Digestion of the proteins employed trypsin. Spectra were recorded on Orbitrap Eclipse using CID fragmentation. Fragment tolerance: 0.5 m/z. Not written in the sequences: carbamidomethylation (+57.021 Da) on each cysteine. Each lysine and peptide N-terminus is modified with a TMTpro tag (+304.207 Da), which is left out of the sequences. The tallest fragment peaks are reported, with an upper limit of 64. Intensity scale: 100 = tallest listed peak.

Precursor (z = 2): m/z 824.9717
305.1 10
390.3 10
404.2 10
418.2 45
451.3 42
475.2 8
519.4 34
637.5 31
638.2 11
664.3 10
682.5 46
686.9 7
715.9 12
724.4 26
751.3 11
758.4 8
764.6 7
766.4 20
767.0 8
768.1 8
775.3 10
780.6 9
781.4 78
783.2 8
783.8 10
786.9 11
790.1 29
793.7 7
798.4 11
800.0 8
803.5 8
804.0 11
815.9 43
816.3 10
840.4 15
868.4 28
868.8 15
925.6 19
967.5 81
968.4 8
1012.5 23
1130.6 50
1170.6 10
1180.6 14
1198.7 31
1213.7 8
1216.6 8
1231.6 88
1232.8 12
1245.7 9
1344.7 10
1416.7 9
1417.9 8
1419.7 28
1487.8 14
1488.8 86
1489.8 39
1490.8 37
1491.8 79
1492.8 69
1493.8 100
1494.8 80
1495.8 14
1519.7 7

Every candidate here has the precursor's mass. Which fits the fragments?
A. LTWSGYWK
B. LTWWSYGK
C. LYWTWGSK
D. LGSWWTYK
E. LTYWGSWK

Choose E, LTYWGSWK.

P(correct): 99%
Annotation: a1 = 390.3 | b1 = 418.2 | y1 = 451.3 | y5-H2O^2 = 475.2 | b2 = 519.4 | y2 = 637.5 | b3-H2O = 664.3 | b3 = 682.5 | y3 = 724.4 | y4-NH3 = 764.6 | y4 = 781.4 | parent-H2O^2 = 815.9 | a4 = 840.4 | b4 = 868.4 | b5 = 925.6 | y5 = 967.5 | y5 isotope = 968.4 | b6 = 1012.5 | y6 = 1130.6 | a7 = 1170.6 | b7-H2O = 1180.6 | b7 = 1198.7 | y7 = 1231.6 | y7 isotope = 1232.8